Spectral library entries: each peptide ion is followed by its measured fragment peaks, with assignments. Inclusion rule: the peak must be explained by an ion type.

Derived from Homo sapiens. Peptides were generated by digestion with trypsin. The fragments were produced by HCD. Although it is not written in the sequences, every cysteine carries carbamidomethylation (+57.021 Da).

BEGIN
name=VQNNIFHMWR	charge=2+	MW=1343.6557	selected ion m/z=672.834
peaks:
110.0713  42 "imm. H"
120.0807  41 "imm. F"
159.0914  38 "imm. W"
175.1187  229 "y1"
200.1395  44 "a2"
201.0978  24 "internal-NN-CO"
211.1074  212 "b2-NH3"
228.1339  473 "b2"
229.0925  114 "internal-NN"
243.1084  82 "internal-QN"
269.1084  18 "internal-HM"
285.1340  42 "internal-FH"
325.1494  47 "b3-NH3"
342.1763  183 "b3"
344.1703  14 "y2-NH3"
357.1490  61 "internal-QNN"
361.1973  242 "y2"
388.6857  31 "y5^2"
416.1746  34 "internal-FHM"
428.2248  38 "a4"
439.1940  57 "b4-NH3"
456.2194  124 "b4"
470.2358  38 "internal-QNNI"
475.2136  14 "y3-NH3"
492.2379  342 "y3"
502.2469  57 "y7^2"
541.3058  45 "a5"
550.7593  53 "y8-NH3^2"
552.2778  41 "b5-NH3"
559.2711  165 "y8^2"
569.3029  60 "b5"
612.2694  38 "y4-NH3"
614.7899  405 "y9-NH3^2"
623.3019  78 "y9^2"
623.8035  101 "y9^2 iso1"
629.2949  641 "y4"
664.3226  135 "parent-NH3^2"
759.3346  44 "y5-NH3"
776.3643  999 "y5"
825.4347  31 "a7"
836.4020  25 "b7-NH3"
853.4283  53 "b7"
889.4497  260 "y6"
967.4512  14 "b8-NH3"
984.4734  28 "b8"
986.4649  24 "y7-NH3"
987.4683  26 "y7-NH3 iso1"
1003.4905  272 "y7"
1100.5077  118 "y8-NH3"
1117.5344  912 "y8"
1228.5614  35 "y9-NH3"
1245.5907  24 "y9"
END
How sure: 99%

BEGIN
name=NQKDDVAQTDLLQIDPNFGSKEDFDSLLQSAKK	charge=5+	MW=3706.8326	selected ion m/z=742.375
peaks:
319.1389  97 "internal-NFG"
327.1298  79 "internal-DPN"
330.1289  64 "internal-DDV"
330.1659  111 "internal-TDL"
355.2340  81 "internal-LLQ"
433.2794  116 "y4"
450.2139  141 "b8^2"
458.2232  67 "internal-KDDV"
500.7370  66 "b9^2"
549.2399  89 "b10-H2O^2"
549.7408  97 "b10-NH3^2"
550.2452  107 "b10-NH3^2 iso1"
558.2516  223 "b10^2"
561.3368  138 "y5"
601.2516  88 "b5"
671.0093  497 "y18^3"
674.4209  228 "y6"
683.2989  74 "b6-NH3"
700.3187  259 "b6"
709.3506  128 "y19^3"
709.6854  197 "y19^3 iso1"
747.0443  115 "y20^3"
771.3601  259 "b7"
789.7289  68 "y21^3"
826.9262  210 "y15^2"
827.4294  251 "y22^3"
874.5394  207 "y8"
899.4147  107 "b8"
900.4590  237 "y16^2"
957.4749  93 "y17^2"
957.9847  126 "y17^2 iso1"
989.5637  93 "y9"
997.0065  62 "y18-H2O^2"
997.5018  142 "y18-NH3^2"
1006.0109  999 "y18^2"
1063.5231  482 "y19^2"
1115.4912  238 "b10"
1120.0686  332 "y20^2"
1136.6456  103 "y10"
1175.5868  149 "y21-NH3^2"
1184.1095  114 "y21^2"
1228.5801  111 "b11"
1251.6570  96 "y11"
1380.6865  103 "y12"
END
How sure: 99%

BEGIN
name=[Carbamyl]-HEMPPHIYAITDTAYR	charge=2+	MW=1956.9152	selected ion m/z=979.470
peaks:
110.0716  666 "imm. H"
112.0871  13 "imm. R-NH3"
136.0760  49 "imm. Y"
158.0927  32 "y1-NH3"
167.1177  13 "internal-PP-CO"
175.1193  165 "y1"
195.1127  28 "internal-PP"
207.1243  43 "internal-PH-CO"
223.1557  102 "internal-HI-CO"
235.1193  220 "internal-PH"
251.1506  88 "internal-HI"
321.1565  74 "y2-NH3"
332.1726  76 "internal-PPH"
338.1831  22 "y2"
348.2049  51 "internal-PHI"
392.1938  17 "y3-NH3"
409.2205  29 "y3"
413.1614  20 "a3"
414.2143  16 "internal-HIY"
423.1451  999 "b3-H2O"
441.1558  206 "b3"
485.2507  22 "internal-HIYA"
493.2395  17 "y4-NH3"
510.2679  498 "y4"
538.2079  16 "b4"
582.3052  35 "internal-PHIYA"
608.2648  14 "y5-NH3"
608.3214  38 "internal-PPHIY"
625.2974  37 "y5"
679.3584  49 "internal-PPHIYA"
695.3876  18 "internal-PHIYAI"
710.8627  15 "y12^2"
711.3663  18 "y12^2 iso1"
726.3437  87 "y6"
744.3281  26 "a6"
759.3936  59 "y13^2"
772.3221  56 "b6"
839.4283  97 "y7"
857.4131  44 "a7"
885.4059  47 "b7"
910.4662  188 "y8"
1073.5282  489 "y9"
1186.6128  228 "y10"
1323.6686  86 "y11"
1420.7256  177 "y12"
1499.7622  16 "y13-H2O"
1500.7583  22 "y13-NH3"
1517.7783  266 "y13"
END
How sure: 99%